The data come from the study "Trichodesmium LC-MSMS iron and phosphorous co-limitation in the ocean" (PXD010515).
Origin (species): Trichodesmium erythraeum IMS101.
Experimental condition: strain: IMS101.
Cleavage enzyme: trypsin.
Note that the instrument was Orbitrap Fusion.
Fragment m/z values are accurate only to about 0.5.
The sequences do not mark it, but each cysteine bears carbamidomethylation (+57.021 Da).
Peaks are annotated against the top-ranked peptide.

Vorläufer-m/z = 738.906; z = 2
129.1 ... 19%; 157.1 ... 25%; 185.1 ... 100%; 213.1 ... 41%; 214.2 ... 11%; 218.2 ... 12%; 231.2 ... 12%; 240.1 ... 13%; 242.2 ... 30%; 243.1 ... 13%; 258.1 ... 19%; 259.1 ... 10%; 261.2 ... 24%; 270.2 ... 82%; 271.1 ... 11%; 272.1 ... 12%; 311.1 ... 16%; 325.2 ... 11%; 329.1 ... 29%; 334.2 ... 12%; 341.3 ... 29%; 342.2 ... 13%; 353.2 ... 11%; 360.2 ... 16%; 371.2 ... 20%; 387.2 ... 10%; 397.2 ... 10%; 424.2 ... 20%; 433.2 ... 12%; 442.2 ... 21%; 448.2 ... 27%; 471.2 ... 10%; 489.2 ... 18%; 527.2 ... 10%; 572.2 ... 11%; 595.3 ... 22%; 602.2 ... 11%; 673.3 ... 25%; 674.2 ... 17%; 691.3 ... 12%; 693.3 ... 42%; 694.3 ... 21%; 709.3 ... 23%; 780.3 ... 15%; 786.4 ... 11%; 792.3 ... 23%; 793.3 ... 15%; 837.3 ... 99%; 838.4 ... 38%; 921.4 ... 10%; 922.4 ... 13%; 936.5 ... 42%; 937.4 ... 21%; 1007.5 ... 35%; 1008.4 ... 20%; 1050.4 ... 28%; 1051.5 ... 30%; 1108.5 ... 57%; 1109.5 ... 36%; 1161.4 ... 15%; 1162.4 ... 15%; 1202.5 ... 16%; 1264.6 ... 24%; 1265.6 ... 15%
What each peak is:
- 218.2: y2 +AK
- 448.2: y4 +TE
- 595.3: y5 +F
- 709.3: y6 +N
- 780.3: y7 +A
- 837.3: y8 +G
- 936.5: y9 +V
- 1007.5: y10 +A
- 1108.5: y11 +T
- 1264.6: y13 +GV
- 213.1: b2 +VL
- 270.2: b3 +G
- 129.1: y1-H2O
- 329.1: y3-H2O
- 691.3: y6-H2O
- 185.1: a2
- 242.2: a3
- 341.3: a4
- 442.2: a5
- 838.4: y8 isotope
- 937.4: y9 isotope
- 1008.4: y10 isotope
- 1109.5: y11 isotope
- 1265.6: y13 isotope
Call: VLGVTAVGANFTEAK
Match probability: 99%
Next best: n/a
Formula: C66H109N17O21
Backbone bonds with an ion: 11 of 14
Organism: Trichodesmium erythraeum
Neutral mass: 1475.797 Da
Stretches of unproven order: V1-L2, T12-E13, A14-K15